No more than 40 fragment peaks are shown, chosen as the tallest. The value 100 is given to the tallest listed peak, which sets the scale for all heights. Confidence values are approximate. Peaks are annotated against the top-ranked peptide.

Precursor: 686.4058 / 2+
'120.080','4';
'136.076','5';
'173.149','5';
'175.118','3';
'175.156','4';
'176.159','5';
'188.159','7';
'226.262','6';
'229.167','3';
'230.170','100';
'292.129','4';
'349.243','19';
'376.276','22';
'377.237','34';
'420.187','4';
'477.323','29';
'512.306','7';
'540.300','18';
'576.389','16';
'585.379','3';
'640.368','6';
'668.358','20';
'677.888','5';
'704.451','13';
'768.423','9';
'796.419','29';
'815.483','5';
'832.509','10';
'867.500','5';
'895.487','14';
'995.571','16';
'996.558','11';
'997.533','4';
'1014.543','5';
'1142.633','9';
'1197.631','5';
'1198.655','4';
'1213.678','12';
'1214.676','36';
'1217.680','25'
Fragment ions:
120.080,F immonium
136.076,Y immonium
230.170,whole tag
292.129,internal-YQ
349.243,a1
376.276,y1
377.237,b1
420.187,internal-YQQ
477.323,y2
512.306,a2
540.300,b2
576.389,y3
640.368,a3
668.358,b3
677.888,prec-NH3 2+
704.451,y4
768.423,a4
796.419,b4
815.483,y5-NH3
832.509,y5
895.487,b5
995.571,y6
Match: (tmt)-FYQQVTK(tmt)
Probability: 99%
Also possible: none
Modified residues: a TMT 6/10/11-plex tag on the N-terminus and a TMT 6/10/11-plex tag on K7; Chemical formula: C59[13C]8H104N12[15N]2O16; Theoretical neutral mass: 1370.7964 Da; Precursor mass error: +0.5 ppm; Share of listed intensity explained: 72%; Backbone bonds with an ion: 6 of 6; Protein: Protein transport protein Sec16A (SEC16A, O15027); Protein positions: 1040-1046; Measured neutral mass: 1370.797 Da; Residues the ladder does not order: none

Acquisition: Sample organism: Homo sapiens. The sample: strain: SaOS-2; material: osteosarcoma cells; tmt mix: MST4 overexpression and empty vector control, three replicates each. The digesting enzyme was trypsin. For these measurements the instrument was Orbitrap Fusion and fragmentation was done by HCD.